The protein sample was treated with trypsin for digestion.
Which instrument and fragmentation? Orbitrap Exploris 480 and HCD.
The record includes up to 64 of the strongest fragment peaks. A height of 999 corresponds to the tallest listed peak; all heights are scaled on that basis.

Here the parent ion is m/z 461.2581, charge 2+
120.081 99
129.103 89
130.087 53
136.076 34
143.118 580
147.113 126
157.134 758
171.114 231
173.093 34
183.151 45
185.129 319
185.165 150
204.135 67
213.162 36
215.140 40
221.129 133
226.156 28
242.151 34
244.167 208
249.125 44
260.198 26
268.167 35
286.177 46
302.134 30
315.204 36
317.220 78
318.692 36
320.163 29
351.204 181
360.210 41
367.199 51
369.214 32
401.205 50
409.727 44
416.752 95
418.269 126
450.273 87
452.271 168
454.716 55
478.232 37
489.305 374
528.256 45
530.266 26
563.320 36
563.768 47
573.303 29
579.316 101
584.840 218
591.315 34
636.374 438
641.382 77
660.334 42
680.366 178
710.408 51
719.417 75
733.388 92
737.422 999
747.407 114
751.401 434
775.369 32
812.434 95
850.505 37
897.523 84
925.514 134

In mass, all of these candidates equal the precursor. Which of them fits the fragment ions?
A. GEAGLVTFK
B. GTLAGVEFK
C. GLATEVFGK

C = GLATEVFGK.

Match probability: 99%
Fragment assignments:
Imm-F 120.08
y1-H2O 129.10
y1-NH3 130.09
a2 143.12
y1 147.11
b2 171.11
y2 204.14
b3 242.15
internal-ATE 302.13
y3 351.20
y7-H2O²⁺ 367.20
internal-ATEV 401.21
y4 450.27
y5 579.32
y6 680.37
y7-H2O 733.39
y7 751.40
Apparently also in the isolation window: ALTFATGIK, 2+, precursor 461.28. Ions: b2 185.13, y2 260.20, b3 286.18, y3 317.22, y4 418.27, y5 489.31, y6 636.37, y7 737.42, y8 850.51